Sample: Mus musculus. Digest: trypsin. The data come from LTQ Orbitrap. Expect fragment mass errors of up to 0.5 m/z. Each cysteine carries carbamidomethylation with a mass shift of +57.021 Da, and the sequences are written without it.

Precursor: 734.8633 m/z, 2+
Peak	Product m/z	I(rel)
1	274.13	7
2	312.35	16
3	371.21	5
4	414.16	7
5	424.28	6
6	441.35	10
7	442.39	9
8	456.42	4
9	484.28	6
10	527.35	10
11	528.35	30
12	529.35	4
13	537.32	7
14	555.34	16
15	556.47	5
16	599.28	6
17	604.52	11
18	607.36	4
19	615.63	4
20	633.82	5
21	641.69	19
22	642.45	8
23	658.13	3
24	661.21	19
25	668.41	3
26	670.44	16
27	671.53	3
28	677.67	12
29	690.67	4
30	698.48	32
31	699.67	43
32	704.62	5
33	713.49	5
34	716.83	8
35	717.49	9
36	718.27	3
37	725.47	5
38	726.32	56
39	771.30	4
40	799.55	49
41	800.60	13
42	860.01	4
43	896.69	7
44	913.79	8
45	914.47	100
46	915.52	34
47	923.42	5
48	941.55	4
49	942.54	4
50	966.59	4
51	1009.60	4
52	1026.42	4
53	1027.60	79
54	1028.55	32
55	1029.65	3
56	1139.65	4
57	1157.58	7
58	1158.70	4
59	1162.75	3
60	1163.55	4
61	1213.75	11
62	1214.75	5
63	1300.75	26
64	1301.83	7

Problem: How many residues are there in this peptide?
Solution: Length: 13 residues.

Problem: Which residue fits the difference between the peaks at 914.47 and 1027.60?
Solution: Measured gap 113.13 versus residue mass 113.08: a match to leucine or isoleucine (L/I).

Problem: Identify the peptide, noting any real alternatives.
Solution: APSWIDTGLSEMR[+6.0201] (99%)

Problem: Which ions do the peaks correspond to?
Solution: y8 at 914.47; y9 at 1027.60; precursor-H2O++ at 726.32; y7 at 799.55; y12++ at 699.67; y8 isotope at 915.52; y6 at 698.48; y4 at 528.35; y11 at 1300.75; b6 at 670.44; y2 at 312.35; b5 at 555.34; y7 isotope at 800.60; y10 at 1213.75; a5 at 527.35; y3 at 441.35; b5-H2O at 537.32; y11 isotope at 1301.83; b11 at 1157.58; y10 isotope at 1214.75; b5 isotope at 556.47; y9-H2O at 1009.60; b11-H2O at 1139.65; b11 isotope at 1158.70; b9 at 941.55; y4 isotope at 529.35; b6 isotope at 671.53

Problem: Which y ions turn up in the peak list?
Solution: y2, y3, y4, y6, y7, y8, y9, y10, y11 and y12.

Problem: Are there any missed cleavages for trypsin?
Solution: No missed cleavages.